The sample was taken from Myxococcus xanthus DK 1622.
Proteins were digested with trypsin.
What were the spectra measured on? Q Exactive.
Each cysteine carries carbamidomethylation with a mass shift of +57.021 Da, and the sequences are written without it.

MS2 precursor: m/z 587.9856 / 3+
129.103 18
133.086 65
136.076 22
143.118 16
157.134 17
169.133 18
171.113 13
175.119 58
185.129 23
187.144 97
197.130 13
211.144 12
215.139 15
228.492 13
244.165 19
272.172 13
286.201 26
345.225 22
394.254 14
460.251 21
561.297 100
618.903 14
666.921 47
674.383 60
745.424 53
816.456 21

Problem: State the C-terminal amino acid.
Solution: R = arginine.

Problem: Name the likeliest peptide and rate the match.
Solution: {"LALYQDLEAALTDVAR": 0.99}

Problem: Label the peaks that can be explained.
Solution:
175.119	y1 +R
345.225	y3 +VA
460.251	y4 +D
561.297	y5 +T
674.383	y6 +L
745.424	y7 +A
816.456	y8 +A
185.129	b2 +LA
157.134	a2
143.118	internal-VA-CO
171.113	internal-VA
187.144	internal-LT-CO
197.130	internal-LT-H2O
215.139	internal-LT
136.076	Imm-Y

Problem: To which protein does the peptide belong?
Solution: TPR domain protein (MXAN_1948, Q1DAY7), residues 873 to 888.

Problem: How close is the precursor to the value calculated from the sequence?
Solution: theoretical_mz=587.9842; error=+2.3 ppm.

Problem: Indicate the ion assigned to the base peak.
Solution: The ion observed at m/z 561.297 is y5. It represents the last 5 residues (TDVAR), charge 1+.